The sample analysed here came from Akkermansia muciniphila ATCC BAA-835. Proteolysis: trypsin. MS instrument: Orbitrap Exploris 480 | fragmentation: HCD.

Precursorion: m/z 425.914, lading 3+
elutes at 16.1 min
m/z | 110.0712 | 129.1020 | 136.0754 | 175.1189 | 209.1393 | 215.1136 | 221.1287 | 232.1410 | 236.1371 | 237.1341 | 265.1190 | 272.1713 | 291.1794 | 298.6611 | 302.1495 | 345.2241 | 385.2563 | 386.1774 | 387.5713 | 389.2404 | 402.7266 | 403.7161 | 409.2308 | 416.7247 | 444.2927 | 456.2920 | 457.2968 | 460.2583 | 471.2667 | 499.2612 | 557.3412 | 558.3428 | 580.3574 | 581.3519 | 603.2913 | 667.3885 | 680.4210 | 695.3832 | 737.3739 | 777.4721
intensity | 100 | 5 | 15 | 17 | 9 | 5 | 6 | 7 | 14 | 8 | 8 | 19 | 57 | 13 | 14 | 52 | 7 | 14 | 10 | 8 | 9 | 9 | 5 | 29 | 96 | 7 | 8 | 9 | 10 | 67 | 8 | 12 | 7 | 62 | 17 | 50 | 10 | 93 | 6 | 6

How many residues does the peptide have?
It contains 11 residues.

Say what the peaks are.
- imm. H, 110.0712
- y4, 444.2927
- b6, 695.3832
- b4, 499.2612
- y5, 581.3519
- y5++, 291.1794
- y3, 345.2241
- a6, 667.3885
- b7++, 416.7247
- y1, 175.1189
- b3, 386.1774
- b5++, 298.6611
- y10+++, 387.5713
- y6, 680.4210
- a4, 471.2667
- int(VH-CO), 209.1393
- y7++, 389.2404
- int(VH), 237.1341
- y2, 232.1410
- y7, 777.4721
- y2-NH3, 215.1136

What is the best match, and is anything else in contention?
DRNIPVHVIGR
ID confidence: high